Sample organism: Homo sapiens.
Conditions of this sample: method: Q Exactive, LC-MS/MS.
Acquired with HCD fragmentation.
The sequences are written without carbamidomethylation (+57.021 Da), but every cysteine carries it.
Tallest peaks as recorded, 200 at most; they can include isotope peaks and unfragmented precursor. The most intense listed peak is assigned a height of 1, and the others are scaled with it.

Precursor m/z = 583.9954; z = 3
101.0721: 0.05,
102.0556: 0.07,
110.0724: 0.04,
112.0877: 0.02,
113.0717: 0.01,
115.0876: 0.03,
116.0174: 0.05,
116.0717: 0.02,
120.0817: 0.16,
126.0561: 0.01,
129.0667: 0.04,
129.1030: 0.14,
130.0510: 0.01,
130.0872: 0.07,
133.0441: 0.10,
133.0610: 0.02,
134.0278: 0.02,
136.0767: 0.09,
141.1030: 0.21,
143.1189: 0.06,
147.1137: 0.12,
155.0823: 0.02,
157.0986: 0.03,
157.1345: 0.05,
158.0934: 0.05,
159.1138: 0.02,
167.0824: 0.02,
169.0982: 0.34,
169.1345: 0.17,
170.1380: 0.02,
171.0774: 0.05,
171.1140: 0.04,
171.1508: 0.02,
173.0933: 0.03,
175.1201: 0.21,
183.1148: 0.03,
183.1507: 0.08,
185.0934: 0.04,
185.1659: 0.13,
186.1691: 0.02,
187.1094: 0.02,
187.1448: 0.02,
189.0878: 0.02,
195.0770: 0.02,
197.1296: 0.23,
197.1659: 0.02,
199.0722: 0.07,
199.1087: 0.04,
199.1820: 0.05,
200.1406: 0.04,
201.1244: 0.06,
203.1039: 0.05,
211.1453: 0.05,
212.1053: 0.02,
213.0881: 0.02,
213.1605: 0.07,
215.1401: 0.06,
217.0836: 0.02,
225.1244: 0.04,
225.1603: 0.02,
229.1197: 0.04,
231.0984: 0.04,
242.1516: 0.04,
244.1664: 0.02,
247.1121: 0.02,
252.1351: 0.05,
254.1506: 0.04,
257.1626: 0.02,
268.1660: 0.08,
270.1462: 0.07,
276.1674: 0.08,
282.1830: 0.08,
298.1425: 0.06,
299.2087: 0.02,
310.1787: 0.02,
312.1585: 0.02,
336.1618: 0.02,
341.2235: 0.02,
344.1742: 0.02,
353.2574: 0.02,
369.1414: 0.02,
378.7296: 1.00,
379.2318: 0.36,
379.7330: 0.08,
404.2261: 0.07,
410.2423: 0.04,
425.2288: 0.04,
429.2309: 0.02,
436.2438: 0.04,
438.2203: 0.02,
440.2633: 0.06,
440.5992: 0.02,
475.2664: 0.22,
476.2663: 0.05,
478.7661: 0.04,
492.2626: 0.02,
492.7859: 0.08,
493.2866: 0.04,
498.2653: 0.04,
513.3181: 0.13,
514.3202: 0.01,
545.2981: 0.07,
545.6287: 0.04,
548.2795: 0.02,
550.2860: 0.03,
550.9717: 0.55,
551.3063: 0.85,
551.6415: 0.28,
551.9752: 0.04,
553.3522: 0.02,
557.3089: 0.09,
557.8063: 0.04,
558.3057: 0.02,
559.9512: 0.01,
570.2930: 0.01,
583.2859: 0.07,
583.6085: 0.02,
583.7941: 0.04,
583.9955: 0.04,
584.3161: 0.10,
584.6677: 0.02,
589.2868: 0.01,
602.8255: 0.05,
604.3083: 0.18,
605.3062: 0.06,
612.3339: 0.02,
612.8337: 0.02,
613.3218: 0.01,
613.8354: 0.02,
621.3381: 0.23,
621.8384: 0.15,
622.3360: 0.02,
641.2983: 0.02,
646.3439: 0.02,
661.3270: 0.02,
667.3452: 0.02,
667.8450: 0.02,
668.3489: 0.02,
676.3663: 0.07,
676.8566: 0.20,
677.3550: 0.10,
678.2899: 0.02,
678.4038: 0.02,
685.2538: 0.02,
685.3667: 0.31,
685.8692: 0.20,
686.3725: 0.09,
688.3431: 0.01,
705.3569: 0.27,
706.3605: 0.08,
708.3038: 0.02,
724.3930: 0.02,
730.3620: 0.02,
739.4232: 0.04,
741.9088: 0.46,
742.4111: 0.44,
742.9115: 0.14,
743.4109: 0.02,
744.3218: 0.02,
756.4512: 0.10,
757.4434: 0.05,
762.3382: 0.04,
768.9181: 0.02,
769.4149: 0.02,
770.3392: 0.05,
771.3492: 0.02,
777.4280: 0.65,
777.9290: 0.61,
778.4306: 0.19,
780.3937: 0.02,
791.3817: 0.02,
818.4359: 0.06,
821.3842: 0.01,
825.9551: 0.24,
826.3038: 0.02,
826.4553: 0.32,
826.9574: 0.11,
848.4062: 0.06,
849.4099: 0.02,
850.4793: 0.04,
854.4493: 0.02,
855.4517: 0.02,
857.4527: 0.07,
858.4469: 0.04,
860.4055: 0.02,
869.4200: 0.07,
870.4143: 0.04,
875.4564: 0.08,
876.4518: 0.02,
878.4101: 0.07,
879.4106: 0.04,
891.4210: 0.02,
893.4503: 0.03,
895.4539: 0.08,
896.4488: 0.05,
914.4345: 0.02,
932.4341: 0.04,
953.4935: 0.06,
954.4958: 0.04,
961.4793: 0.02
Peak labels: y1+ +R at 175.1201; y4+ +PQL at 513.3181; y4++ at 257.1626; y6+ +SR at 756.4512; y6++ at 378.7296; y7++ +D at 436.2438; y8++ +L at 492.7859; y9++ +E at 557.3089; y10++ +Q at 621.3381; y11++ +Q at 685.3667; y12++ +L at 741.9088; y13++ +A at 777.4280; y14++ +P at 825.9551; y14+++ at 550.9717; b2+ +VP at 197.1296; b3+ +A at 268.1660; y1-NH3+ at 158.0934; y6-NH3+ at 739.4232; y7-NH3+ at 854.4493; y10-H2O++ at 612.3339; y11-H2O++ at 676.3663; y11-NH3++ at 676.8566; y13-NH3++ at 768.9181; a2+ at 169.1345; p+++ at 583.9955; internal PAL at 282.1830; internal PALQ at 410.2423; internal PALQQE at 667.3452; immonium Q at 101.0721; immonium E at 102.0556; immonium R-NH3 at 112.0877; a2+ isotope at 170.1380; y6++ isotope at 379.2318; y6++ 2nd isotope at 379.7330; y8++ isotope at 493.2866; y4+ isotope at 514.3202; y14+++ isotope at 551.3063; y14+++ 2nd isotope at 551.6415; y14+++ 3rd isotope at 551.9752; y9++ isotope at 557.8063; y9++ 2nd isotope at 558.3057; y10-H2O++ isotope at 612.8337; y10++ isotope at 621.8384; y10++ 2nd isotope at 622.3360; y11-NH3++ isotope at 677.3550; y11++ isotope at 685.8692; y11++ 2nd isotope at 686.3725; y12++ isotope at 742.4111; y12++ 2nd isotope at 742.9115; y12++ 3rd isotope at 743.4109; y13-NH3++ isotope at 769.4149; y13++ isotope at 777.9290; y13++ 2nd isotope at 778.4306; y14++ isotope at 826.4553; y14++ 2nd isotope at 826.9574
ID: VPALQQELDSRPQLR
Posterior probability: 99%
Elemental formula: C75H128N24O24
Precursor error: +6.3 ppm
Explained intensity: 59%
Cleavages seen: 11 of 14
Organism: Homo sapiens
Neutral mass: 1748.964 Da